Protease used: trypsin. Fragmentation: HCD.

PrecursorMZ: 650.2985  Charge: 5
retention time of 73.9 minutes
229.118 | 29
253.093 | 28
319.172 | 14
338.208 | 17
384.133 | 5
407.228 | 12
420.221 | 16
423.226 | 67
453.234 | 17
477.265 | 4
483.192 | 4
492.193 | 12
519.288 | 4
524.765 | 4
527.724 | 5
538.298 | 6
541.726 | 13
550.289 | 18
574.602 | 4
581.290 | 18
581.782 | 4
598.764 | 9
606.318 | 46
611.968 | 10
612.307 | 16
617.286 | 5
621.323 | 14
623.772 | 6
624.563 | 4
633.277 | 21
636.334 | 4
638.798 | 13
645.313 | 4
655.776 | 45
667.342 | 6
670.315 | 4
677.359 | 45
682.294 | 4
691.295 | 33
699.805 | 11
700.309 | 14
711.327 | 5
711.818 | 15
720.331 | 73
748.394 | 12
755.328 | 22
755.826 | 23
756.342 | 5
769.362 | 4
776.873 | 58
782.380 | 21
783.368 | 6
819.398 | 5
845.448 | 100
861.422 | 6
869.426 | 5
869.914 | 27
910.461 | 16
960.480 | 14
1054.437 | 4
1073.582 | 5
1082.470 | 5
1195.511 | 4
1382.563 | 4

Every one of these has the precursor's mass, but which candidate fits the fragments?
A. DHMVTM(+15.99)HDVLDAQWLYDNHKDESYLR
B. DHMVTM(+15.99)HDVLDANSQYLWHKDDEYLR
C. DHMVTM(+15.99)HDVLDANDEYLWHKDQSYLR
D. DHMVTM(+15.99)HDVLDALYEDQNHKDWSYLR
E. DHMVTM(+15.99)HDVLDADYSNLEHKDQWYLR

Candidate A. The b and y ion matches total 16 for A, 9 for B, 10 for C, 9 for D and 9 for E.

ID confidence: 95%
Fragment ions: int. LD at 229.12, b2 at 253.09, b3 at 384.13, b8++ at 492.19, y4 at 538.30, b9++ at 541.73, y9++ at 581.29, y10++ at 638.80, b11++ at 655.78, y5 at 667.34, b12-H2O++ at 682.29, b12++ at 691.30, y11-H2O++ at 711.33, y11-NH3++ at 711.82, y11++ at 720.33, b13++ at 755.33, b13++ M+1 at 755.83, y12++ at 776.87, y13++ at 869.91, y7 at 910.46, b10 at 1195.51